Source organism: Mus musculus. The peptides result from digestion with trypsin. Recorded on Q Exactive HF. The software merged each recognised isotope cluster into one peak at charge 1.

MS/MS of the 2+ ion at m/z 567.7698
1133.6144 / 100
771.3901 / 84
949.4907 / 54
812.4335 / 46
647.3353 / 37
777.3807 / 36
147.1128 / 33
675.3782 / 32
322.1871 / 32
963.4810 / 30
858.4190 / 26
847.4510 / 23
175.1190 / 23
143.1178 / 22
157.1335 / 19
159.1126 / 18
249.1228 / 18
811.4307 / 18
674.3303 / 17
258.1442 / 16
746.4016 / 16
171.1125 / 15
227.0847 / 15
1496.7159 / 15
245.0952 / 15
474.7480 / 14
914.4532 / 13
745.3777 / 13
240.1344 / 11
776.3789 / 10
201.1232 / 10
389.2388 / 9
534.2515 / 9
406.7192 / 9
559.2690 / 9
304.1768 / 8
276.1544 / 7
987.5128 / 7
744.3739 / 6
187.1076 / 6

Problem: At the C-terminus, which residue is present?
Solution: Arginine, written R.

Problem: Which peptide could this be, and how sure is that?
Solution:
* EFSPSFQHR | very strong

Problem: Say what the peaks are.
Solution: 175.12 [y1], 249.12 [a2], 674.33 [y5], 771.39 [y6], 858.42 [y7]